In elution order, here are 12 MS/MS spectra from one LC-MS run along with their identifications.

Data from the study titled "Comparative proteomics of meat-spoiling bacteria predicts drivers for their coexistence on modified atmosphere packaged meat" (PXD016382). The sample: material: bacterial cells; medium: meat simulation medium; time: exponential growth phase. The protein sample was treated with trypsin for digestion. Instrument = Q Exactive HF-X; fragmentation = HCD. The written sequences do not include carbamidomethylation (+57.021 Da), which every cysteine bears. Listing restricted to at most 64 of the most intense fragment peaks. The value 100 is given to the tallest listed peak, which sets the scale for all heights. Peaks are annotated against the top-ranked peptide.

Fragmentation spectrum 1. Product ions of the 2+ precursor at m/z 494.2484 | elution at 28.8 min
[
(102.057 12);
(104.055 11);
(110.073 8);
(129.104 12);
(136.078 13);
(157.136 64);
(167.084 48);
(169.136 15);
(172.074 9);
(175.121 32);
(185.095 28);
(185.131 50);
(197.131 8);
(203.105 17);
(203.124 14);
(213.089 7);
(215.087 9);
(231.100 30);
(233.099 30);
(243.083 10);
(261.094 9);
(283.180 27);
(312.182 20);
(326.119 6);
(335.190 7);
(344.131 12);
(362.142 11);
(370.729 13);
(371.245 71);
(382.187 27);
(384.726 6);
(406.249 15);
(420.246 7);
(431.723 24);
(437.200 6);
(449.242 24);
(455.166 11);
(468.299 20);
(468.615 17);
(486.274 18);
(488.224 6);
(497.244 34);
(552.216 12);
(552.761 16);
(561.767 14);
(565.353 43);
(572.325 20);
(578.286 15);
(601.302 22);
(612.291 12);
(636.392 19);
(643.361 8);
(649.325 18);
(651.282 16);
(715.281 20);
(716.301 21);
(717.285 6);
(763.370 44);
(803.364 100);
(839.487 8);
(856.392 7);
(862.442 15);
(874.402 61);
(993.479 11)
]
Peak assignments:
ion	m/z
a2	157.14
y1	175.12
b2	185.13
y3	371.25
y4	486.27
y5	601.30
y7	803.36
y8-H2O	856.39
y8	874.40
Candidate: IASDDDPVR
Confidence: almost certain
Elemental formula: C40H66N12O17
Error: +15.5 ppm
Bond coverage: 6 of 8
Organism: Carnobacterium divergens
Measured neutral mass: 986.482 Da
Likely co-fragmented peptide: EMTEMVNAEHHR (3+), giving b2 261.09, y2 312.18, b3 362.14, y3 449.24, y4 578.29, y5 649.33, y6 763.37, y7 862.44, y8 993.48

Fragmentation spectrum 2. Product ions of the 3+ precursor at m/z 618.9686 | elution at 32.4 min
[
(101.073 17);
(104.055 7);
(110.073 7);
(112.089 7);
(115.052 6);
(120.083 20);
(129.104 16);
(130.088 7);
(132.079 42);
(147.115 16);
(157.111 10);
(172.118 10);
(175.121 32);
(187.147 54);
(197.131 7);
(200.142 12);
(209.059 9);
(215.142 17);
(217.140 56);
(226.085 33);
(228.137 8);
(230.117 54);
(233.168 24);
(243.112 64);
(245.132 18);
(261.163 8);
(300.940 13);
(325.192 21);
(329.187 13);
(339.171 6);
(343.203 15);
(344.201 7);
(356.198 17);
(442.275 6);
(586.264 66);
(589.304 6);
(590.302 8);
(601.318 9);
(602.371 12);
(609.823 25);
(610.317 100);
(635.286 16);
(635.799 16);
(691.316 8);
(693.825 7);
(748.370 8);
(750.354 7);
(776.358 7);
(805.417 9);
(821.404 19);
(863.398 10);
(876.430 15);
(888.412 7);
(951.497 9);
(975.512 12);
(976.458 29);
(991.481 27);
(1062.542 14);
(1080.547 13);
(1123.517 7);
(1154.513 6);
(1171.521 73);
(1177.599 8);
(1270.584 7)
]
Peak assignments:
ion	m/z
Imm-Q	101.07
Imm-M	104.06
Imm-H	110.07
y1-H2O	129.10
y1-NH3	130.09
y1	147.12
b2-NH3	226.09
b2	243.11
int QVP	325.19
int TQV	329.19
b3-NH3	339.17
int QLT	343.20
b3	356.20
int LTQV	442.28
y10(2+)	586.26
y11(2+)	635.80
y12-NH3(2+)	691.32
y13(2+)	750.35
y10	1171.52
y11	1270.58
Candidate: NQLTQVPADNHEETMK
Confidence: highly likely
Elemental formula: C76H123N23O29S
Error: +14.1 ppm
Bond coverage: 5 of 15
Organism: Carnobacterium divergens
Measured neutral mass: 1853.884 Da

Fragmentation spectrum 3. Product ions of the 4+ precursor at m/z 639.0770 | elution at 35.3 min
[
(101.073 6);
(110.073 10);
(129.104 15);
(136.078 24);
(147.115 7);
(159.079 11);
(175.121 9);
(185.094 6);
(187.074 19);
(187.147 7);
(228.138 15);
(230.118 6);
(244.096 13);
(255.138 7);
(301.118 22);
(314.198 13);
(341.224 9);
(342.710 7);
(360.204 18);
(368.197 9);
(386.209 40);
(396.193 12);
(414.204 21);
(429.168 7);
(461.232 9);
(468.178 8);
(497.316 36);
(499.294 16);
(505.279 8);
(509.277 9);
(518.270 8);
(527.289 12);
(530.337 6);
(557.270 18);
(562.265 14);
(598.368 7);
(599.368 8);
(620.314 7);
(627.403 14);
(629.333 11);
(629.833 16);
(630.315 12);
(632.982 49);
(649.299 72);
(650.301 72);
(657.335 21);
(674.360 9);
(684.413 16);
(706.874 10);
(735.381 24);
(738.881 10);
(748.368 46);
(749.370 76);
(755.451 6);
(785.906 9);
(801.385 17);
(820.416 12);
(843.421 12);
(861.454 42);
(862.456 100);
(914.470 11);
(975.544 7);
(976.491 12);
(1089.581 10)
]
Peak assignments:
ion	m/z
Imm-Q	101.07
y1-H2O	129.10
Imm-Y	136.08
y1	147.12
y6(2+)	314.20
y7(2+)	342.71
y5	530.34
y13(2+)	674.36
y7	684.41
y14(2+)	738.88
y8	755.45
b8	801.39
y15(2+)	820.42
b9	914.47
Candidate: GGKVTQDDLYESM[Oxidation]KETAGPAALQK
Confidence: highly likely
Elemental formula: C108H177N29O40S
Error: +14.1 ppm
Bond coverage: 9 of 23
Organism: Carnobacterium divergens
Measured neutral mass: 2552.279 Da
Likely co-fragmented peptide: GEGGILVSSDGQR (2+), giving y1 175.12, b2 187.07, b3 244.10, b4 301.12, y3 360.20, b5 414.20, b6 527.29, y5 562.27, y6 649.30, y7 748.37, y8 861.45

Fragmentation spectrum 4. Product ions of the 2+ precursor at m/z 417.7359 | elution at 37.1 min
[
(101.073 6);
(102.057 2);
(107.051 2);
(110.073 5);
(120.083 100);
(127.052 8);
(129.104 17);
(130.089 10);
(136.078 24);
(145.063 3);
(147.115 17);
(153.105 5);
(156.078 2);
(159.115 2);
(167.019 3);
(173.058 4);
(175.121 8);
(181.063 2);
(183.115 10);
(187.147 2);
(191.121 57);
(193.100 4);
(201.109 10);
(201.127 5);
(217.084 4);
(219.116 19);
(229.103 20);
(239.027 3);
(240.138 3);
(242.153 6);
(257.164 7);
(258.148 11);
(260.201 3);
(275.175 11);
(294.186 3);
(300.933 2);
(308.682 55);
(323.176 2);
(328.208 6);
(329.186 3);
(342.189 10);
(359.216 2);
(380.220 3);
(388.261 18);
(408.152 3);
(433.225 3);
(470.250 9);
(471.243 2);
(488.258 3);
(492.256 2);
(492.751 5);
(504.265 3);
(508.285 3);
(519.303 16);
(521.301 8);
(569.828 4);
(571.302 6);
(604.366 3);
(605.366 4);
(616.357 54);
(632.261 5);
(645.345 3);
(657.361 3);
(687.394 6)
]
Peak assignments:
ion	m/z
Imm-Q	101.07
Imm-F	120.08
y1-H2O	129.10
y1-NH3	130.09
y1	147.12
a2	191.12
int PM-CO	201.11
b2	219.12
int PM	229.10
int IQ	242.15
y2-H2O	257.16
y2-NH3	258.15
y2	275.18
y5(2+)	308.68
int PMI	342.19
y3	388.26
int PMIQ	470.25
y4	519.30
y5	616.36
y6	687.39
Candidate: FAPMIQK
Confidence: almost certain
Elemental formula: C39H63N9O9S
Error: +12.3 ppm
Bond coverage: 6 of 6
Measured neutral mass: 833.457 Da

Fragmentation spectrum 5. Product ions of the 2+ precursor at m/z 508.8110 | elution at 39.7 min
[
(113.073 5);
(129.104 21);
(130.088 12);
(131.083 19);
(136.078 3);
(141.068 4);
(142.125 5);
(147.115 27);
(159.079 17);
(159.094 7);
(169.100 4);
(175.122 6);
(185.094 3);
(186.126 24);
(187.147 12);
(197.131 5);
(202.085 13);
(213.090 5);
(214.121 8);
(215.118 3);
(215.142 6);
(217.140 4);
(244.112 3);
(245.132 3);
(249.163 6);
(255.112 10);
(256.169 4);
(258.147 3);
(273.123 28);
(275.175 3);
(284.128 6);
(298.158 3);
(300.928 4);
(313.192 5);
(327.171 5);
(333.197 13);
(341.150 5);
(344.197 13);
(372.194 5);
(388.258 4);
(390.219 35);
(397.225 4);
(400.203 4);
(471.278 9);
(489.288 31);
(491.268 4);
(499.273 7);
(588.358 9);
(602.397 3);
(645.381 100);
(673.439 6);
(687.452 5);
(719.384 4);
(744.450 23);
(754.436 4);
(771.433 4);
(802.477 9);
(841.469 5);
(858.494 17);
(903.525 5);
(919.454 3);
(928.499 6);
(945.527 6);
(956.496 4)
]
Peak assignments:
ion	m/z
y1-H2O	129.10
y1-NH3	130.09
y1	147.12
a2	187.15
b2-H2O	197.13
b2	215.14
y2-NH3	258.15
y2	275.18
y3	388.26
y5	602.40
y6	673.44
y7	802.48
y8	903.53
Candidate: LTEATLLQK
Confidence: highly likely
Elemental formula: C45H81N11O15
Error: +15.8 ppm
Bond coverage: 7 of 8
Measured neutral mass: 1015.607 Da
Likely co-fragmented peptide: ASNVGVVGWK (2+), giving b2 159.08, b3 273.12, y2 333.20, b4 372.19, y3 390.22, y4 489.29, y5 588.36, y6 645.38, y7 744.45, y8 858.49, y9 945.53

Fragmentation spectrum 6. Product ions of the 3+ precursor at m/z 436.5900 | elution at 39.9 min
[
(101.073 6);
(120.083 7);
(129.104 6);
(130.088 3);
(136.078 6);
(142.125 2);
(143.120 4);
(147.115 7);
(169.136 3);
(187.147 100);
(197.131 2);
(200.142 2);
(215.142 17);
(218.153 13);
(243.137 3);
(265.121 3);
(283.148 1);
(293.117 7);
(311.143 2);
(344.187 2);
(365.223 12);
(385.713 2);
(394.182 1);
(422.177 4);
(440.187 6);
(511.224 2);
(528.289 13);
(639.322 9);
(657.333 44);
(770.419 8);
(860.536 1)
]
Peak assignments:
ion	m/z
Imm-F	120.08
y1-NH3	130.09
Imm-Y	136.08
y1	147.12
y3(2+)	197.13
y6-H2O(2+)	365.22
y7	860.54
Candidate: YNAVLEKPFVK
Confidence: highly likely
Elemental formula: C63H98N14O16
Error: +15.0 ppm
Bond coverage: 3 of 10
Measured neutral mass: 1306.748 Da

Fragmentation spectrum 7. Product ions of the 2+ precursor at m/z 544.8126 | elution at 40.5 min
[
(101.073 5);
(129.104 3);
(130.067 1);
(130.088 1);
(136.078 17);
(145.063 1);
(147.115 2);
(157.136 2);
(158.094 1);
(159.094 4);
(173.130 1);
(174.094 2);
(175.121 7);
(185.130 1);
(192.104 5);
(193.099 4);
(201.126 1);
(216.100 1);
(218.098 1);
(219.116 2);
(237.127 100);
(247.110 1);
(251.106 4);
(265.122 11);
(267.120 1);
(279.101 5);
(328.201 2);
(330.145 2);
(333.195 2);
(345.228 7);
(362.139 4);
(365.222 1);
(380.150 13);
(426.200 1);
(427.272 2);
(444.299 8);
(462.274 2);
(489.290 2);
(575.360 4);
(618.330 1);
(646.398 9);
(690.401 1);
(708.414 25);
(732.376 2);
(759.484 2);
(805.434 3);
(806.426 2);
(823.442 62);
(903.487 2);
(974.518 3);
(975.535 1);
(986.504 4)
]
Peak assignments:
ion	m/z
b2	145.06
y1-NH3	158.09
y1	175.12
b3	216.10
b4	330.15
b5-NH3	426.20
y4	462.27
y5	575.36
y6	646.40
y7	759.48
Candidate: SGANIAISSIR
Confidence: highly likely
Elemental formula: C45H81N15O16
Error: +11.1 ppm
Bond coverage: 7 of 10
Organism: Carnobacterium divergens
Measured neutral mass: 1087.611 Da

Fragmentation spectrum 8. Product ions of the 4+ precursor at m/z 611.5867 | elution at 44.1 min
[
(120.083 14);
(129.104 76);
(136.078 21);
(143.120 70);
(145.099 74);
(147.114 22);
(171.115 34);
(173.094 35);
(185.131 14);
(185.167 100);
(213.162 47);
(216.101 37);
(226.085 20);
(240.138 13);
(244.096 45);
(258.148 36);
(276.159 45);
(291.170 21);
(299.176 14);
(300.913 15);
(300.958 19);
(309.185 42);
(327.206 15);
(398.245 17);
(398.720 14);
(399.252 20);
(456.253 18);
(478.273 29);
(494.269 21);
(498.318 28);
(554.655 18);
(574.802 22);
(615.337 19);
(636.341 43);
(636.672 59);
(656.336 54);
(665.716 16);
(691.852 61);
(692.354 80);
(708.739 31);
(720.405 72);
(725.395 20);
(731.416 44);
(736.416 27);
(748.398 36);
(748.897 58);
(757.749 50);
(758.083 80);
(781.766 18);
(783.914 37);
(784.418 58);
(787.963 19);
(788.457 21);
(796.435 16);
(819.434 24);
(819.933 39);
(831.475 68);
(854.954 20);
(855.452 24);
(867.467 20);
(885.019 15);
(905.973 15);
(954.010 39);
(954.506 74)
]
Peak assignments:
ion	m/z
y1-H2O	129.10
a2	145.10
y1	147.11
b2	173.09
y3	291.17
y10(2+)	494.27
y12(2+)	615.34
y19(3+)	665.72
y20(3+)	708.74
y14(2+)	720.41
y21(3+)	757.75
y21(3+) M+1	758.08
Candidate: TAM[Oxidation]ENLSIKPIIEPIRGGTDGSK
Confidence: highly likely
Elemental formula: C104H179N29O36S
Error: +15.9 ppm
Bond coverage: 8 of 22
Organism: Carnobacterium divergens
Measured neutral mass: 2442.318 Da

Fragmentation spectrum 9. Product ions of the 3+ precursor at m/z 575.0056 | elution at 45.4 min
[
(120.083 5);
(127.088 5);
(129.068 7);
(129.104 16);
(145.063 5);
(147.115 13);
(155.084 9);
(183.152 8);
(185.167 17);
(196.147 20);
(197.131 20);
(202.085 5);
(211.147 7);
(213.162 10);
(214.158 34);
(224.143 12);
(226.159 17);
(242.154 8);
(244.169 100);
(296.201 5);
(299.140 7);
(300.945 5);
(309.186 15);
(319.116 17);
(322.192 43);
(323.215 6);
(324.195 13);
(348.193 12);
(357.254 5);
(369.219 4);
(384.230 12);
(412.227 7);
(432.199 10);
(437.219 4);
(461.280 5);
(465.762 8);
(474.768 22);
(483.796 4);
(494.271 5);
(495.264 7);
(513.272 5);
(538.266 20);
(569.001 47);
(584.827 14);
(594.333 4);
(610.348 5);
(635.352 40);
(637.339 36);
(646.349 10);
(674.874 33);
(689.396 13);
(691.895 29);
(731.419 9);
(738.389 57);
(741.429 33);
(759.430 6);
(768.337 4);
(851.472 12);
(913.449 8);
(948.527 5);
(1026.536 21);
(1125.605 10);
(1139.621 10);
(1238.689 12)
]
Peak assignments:
ion	m/z
y1-H2O	129.10
y1	147.12
int LP-CO	183.15
int IV-CO	185.17
int LP	211.15
int IV	213.16
a2	214.16
b2-H2O	224.14
y2-H2O	226.16
b2	242.15
y2	244.17
b3-H2O	323.22
b3-NH3	324.20
y3	357.25
y8(2+)	483.80
prec-H2O(3+)	569.00
y10(2+)	584.83
b11-H2O(2+)	610.35
y11(2+)	635.35
b12-H2O(2+)	674.87
y12(2+)	691.90
b13-H2O(2+)	731.42
y13(2+)	741.43
Candidate: QIVLTSDRLPNEIPK
Confidence: almost certain
Elemental formula: C76H131N21O24
Error: +15.9 ppm
Bond coverage: 8 of 14
Measured neutral mass: 1721.995 Da
Likely co-fragmented peptide: SGGPLTVTDFR (2+), giving b2 145.06, b3 202.09, b4 299.14, y2 322.19, b5 412.23, y3 437.22, b6 513.27, y4 538.27, y5 637.34, y6 738.39, y7 851.47, y8 948.53

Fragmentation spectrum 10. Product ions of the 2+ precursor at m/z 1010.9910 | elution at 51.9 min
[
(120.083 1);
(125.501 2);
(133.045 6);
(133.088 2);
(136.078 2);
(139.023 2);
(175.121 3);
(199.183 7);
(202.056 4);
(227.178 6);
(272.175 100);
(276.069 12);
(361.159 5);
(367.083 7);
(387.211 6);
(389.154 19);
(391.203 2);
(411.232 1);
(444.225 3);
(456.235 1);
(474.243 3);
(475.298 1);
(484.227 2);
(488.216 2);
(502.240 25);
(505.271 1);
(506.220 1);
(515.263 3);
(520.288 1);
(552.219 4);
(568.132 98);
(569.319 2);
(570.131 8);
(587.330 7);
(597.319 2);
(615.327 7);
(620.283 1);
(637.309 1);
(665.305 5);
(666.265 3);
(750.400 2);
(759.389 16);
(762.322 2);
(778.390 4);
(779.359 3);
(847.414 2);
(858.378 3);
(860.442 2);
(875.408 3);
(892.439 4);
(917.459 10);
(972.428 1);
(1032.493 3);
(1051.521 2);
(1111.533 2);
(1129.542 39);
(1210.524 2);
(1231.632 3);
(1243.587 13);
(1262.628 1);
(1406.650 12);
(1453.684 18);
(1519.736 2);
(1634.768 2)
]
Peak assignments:
ion	m/z
Imm-F	120.08
Imm-C(cam)	133.05
Imm-Y	136.08
y1	175.12
a2	199.18
b2	227.18
y2	272.18
int CD	276.07
b3	387.21
int ICD	389.15
int IYN	391.20
y4	444.23
a4	474.24
b4-H2O	484.23
b4	502.24
y5	515.26
int CDIY	552.22
a5	587.33
b5-H2O	597.32
b5	615.33
a6	750.40
y7	759.39
b6	778.39
y8	860.44
b7-NH3	875.41
b7	892.44
y9	917.46
y10	1032.49
y11-H2O	1111.53
y11	1129.54
y12	1243.59
y13	1406.65
y14	1519.74
b15	1634.77
Candidate: LICDIYNPDGTPFAGDPR
Confidence: almost certain
Elemental formula: C89H133N23O29S
Error: +15.5 ppm
Bond coverage: 15 of 17
Organism: Carnobacterium divergens
Measured neutral mass: 2019.967 Da

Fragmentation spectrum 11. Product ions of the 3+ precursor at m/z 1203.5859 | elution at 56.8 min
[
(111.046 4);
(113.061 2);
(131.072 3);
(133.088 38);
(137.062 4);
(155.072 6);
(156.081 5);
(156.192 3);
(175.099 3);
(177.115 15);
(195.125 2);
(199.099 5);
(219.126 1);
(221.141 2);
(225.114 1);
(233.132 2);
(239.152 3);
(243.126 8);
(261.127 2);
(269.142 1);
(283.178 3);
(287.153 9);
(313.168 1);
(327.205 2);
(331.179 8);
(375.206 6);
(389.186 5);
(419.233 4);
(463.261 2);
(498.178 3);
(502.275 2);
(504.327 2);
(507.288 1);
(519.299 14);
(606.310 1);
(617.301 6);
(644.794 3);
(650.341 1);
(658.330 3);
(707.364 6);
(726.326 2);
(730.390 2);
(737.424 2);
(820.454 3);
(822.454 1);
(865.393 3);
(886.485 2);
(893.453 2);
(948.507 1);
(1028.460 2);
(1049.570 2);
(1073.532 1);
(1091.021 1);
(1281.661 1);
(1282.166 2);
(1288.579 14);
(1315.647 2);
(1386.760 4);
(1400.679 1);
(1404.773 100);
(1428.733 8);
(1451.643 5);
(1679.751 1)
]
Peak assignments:
ion	m/z
b3-NH3(2+)	177.12
b2-H2O	239.15
y6	606.31
y12(2+)	644.79
b11(2+)	658.33
y13(2+)	726.33
y9	865.39
y10	1028.46
y19(2+)	1091.02
y12	1288.58
b11	1315.65
b12	1428.73
y13	1451.64
y15	1679.75
Candidate: KQLTELCEANQIPYQLDIYPYYGSDASAAMR
Confidence: highly likely
Elemental formula: C159H242N40O52S2
Error: +11.0 ppm
Bond coverage: 8 of 30
Organism: Carnobacterium divergens
Measured neutral mass: 3607.736 Da

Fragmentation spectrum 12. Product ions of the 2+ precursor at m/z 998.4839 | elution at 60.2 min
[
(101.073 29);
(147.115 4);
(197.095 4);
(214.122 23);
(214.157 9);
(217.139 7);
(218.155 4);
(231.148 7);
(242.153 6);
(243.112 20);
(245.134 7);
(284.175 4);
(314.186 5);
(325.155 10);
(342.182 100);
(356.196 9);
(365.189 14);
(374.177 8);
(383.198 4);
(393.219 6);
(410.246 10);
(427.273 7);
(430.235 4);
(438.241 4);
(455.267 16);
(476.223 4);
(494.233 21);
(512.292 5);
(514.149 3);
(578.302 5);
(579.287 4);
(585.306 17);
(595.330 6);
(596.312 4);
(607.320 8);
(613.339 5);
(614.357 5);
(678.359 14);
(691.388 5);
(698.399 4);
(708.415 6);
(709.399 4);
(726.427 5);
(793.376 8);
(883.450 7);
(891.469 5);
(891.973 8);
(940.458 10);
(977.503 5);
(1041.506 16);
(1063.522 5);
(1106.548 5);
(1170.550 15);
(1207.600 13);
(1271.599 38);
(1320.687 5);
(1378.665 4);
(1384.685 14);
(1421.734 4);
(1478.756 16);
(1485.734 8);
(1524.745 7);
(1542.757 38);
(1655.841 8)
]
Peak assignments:
ion	m/z
a2	217.14
b2	245.13
b3	374.18
y5	585.31
y6	698.40
y9	1063.52
y12	1378.67
Candidate: IMELMDTVDSYIPTPDR
Confidence: highly likely
Elemental formula: C86H138N20O30S2
Error: +10.2 ppm
Bond coverage: 6 of 16
Organism: Carnobacterium divergens
Measured neutral mass: 1994.953 Da
Likely co-fragmented peptide: VNQIGTLTETFDAIEM[Oxidation]AK (2+), giving y1 147.12, b2 214.12, b3 342.18, y3 365.19, b4 455.27, y4 494.23, b5 512.29, y5 607.32, b6 613.34, y6 678.36, b7 726.43, y8 940.46, y9 1041.51, y10 1170.55, y11 1271.60, y12 1384.69, y13 1485.73, y14 1542.76, y15 1655.84